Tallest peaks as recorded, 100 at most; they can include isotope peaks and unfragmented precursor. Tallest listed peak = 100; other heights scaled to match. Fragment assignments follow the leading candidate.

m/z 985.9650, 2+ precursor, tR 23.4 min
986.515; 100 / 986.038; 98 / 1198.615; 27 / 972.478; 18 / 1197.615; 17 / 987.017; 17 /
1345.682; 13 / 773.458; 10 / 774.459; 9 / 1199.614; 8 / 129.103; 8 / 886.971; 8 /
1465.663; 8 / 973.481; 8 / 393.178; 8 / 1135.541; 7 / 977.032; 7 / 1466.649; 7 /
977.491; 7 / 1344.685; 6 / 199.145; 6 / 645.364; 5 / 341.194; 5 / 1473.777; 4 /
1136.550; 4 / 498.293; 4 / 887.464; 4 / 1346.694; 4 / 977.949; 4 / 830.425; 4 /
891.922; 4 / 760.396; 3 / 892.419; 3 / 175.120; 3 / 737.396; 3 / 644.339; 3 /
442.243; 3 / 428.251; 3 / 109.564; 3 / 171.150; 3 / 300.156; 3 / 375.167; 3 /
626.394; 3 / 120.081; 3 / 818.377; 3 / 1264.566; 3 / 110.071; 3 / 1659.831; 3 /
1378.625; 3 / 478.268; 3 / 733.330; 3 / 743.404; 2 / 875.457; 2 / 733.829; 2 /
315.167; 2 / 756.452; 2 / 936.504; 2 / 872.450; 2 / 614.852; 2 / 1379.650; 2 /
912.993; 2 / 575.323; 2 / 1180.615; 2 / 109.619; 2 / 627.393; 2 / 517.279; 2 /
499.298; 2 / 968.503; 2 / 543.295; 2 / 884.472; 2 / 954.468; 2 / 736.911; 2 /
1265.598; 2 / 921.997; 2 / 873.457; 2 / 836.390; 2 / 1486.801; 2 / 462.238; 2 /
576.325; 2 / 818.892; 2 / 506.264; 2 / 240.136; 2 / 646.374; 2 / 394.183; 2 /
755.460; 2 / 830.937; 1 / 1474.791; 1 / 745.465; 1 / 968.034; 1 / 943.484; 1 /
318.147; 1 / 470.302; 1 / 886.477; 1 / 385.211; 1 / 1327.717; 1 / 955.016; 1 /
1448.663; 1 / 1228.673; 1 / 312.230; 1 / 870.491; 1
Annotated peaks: 120.081 imm F, 175.120 y1, 315.167 internal-ISN, 318.147 b3-H2O, 375.167 b4-H2O, 393.178 b4, 394.183 b4+i, 478.268 a5, 506.264 b5, 517.279 y4, 645.364 y5, 733.330 y12^2, 733.829 y12^2+i, 760.396 y6, 818.377 y14^2, 836.390 b8, 891.922 y15^2, 892.419 y15^2+i, 954.468 y8-H2O, 972.478 y8, 973.481 y8+i, 1135.541 y9, 1136.550 y9+i, 1378.625 y11, 1465.663 y12
Best hit: STFGISNEYPDDKNLDR [99%]
Calculated monoisotopic mass: 1969.9017 Da; Precursor error: +6.9 ppm; Intensity explained: 17%; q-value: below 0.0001; Protein: Conserved hypothetical archaeal protein (MMP0241, Q6M0M9); Protein positions: 405-421; Protein's organism: Methanococcus maripaludis; Measured neutral mass: 1969.915 Da
Likely co-fragmented peptide: VVIGEKFPEVEVTTTHGK, charge 2, m/z 985.54; its peaks: 199.145 b2, 312.230 b3, 341.194 y3, 442.243 y4, 498.293 b5, 626.394 b6, 644.339 y6, 743.404 y7, 773.458 b7, 872.450 y8, 1197.615 y11, 1344.685 y12

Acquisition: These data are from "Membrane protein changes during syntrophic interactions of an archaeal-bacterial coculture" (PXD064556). Organisms in this study: Nitratidesulfovibrio vulgaris str. Hildenborough and Methanococcus maripaludis S2. Conditions of this sample: treatment: monoculture; material: whole cells; medium: CCMA medium, anaerobic, 37 °C; time: stationary phase. Digestion protease: trypsin. Fragmentation: HCD; instrument: Orbitrap Exploris 480.